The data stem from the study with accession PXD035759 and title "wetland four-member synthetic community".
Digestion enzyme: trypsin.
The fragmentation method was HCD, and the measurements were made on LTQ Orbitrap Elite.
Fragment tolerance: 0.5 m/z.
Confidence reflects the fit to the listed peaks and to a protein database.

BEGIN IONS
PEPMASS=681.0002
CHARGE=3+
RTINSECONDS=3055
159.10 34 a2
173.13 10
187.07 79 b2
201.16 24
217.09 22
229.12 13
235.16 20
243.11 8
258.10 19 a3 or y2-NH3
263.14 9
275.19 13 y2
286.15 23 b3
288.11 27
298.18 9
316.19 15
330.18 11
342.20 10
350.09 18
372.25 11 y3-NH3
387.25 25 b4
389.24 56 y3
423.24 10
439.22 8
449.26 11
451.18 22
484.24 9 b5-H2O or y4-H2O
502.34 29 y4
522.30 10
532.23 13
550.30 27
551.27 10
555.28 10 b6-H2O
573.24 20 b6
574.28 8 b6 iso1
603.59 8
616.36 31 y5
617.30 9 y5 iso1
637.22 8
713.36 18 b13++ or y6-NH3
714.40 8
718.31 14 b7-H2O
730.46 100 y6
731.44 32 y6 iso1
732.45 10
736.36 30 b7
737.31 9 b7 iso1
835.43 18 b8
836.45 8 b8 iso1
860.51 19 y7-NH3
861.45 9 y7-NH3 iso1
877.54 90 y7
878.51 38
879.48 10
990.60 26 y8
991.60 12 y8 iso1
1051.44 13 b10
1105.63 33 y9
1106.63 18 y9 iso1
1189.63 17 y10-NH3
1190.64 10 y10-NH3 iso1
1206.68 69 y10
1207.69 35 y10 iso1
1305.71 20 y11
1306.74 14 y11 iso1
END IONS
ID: GEVTDAYVTDLFNNLNQK
Match confidence: very high, 99%
Chemical formula: C89H137N23O32; Monoisotopic mass: 2039.9800 Da; Precursor mass error: -0.6 ppm; Explained intensity: 72%; Bond coverage: 14 of 17; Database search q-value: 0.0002; Taxon: Ruminiclostridium cellulolyticum; Residues the ladder does not order: G1-E2, D5-A6, Q17-K18